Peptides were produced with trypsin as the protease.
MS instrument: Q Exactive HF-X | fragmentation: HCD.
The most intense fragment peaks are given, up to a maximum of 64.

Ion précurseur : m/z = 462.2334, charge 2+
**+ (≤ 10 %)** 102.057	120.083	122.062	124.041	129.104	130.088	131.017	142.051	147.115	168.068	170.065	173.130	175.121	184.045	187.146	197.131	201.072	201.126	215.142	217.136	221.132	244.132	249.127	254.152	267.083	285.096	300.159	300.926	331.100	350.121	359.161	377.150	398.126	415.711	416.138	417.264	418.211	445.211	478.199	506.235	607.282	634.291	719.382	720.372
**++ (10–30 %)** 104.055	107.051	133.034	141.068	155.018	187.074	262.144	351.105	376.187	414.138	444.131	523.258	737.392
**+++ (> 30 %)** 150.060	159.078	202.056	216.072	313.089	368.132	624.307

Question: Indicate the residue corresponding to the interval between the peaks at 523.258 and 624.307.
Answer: The step is 101.049; threonine (T) has residue mass 101.048 and matches it.

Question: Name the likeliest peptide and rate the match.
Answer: GELTFNDK
How sure: 0.99

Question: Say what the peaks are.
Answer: [(147.115, "y1 +K"), (262.144, "y2 +D"), (376.187, "y3 +N"), (523.258, "y4 +F"), (624.307, "y5 +T"), (737.392, "y6 +L"), (187.074, "b2 +GE"), (300.159, "b3 +L"), (129.104, "y1-H2O"), (130.088, "y1-NH3"), (244.132, "y2-H2O"), (359.161, "y3-NH3"), (506.235, "y4-NH3"), (607.282, "y5-NH3"), (719.382, "y6-H2O"), (720.372, "y6-NH3"), (159.078, "a2"), (377.150, "int. FND"), (478.199, "int. TFND"), (102.057, "Imm-E"), (120.083, "Imm-F")]

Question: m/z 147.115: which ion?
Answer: m/z 147.115 is y1: the last residue (K), charge 1+.

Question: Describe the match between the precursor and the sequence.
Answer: theoretical_mz=462.2271; error=+13.7 ppm.

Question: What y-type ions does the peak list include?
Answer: y1, y2, y3, y4, y5 and y6.

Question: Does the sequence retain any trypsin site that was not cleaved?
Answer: No, none.